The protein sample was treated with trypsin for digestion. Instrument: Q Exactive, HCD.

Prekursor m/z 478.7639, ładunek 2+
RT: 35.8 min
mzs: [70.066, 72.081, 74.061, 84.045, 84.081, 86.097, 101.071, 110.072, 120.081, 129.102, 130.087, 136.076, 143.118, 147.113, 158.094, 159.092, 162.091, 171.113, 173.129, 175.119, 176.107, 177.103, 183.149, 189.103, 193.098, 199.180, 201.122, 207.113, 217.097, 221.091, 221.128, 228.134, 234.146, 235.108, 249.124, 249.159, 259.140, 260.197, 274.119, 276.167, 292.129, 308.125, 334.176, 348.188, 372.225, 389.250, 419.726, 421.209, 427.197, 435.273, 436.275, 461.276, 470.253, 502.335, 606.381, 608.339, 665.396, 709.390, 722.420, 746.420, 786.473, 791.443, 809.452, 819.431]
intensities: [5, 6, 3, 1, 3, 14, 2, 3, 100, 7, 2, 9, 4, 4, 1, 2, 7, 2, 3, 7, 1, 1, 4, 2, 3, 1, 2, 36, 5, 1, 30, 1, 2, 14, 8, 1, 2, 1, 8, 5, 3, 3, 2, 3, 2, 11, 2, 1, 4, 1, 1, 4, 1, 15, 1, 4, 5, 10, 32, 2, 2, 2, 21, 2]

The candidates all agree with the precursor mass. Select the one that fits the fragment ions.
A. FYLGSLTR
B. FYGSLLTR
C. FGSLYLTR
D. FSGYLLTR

Candidate D: FSGYLLTR. b and y ions matched to peaks: 4 for A, 5 for B, 6 for C and 9 for D.

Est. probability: 99%
Marked peaks: {"immonium T": 74.061, "immonium L/I": 86.097, "immonium F": 120.081, "immonium Y": 136.076, "y1-NH3": 158.094, "y1": 175.119, "int. GY-CO": 193.098, "a2": 207.113, "b2-H2O": 217.097, "int. GY": 221.091, "b2": 235.108, "y2-NH3": 259.140, "b3-H2O": 274.119, "y2": 276.167, "b3": 292.129, "int. SGY": 308.125, "int. GYL": 334.176, "y3-NH3": 372.225, "y3": 389.250, "int. SGYL": 421.209, "prec-NH3^2+": 470.253, "y4": 502.335, "y5": 665.396, "y6": 722.420, "y7-H2O": 791.443, "y7": 809.452}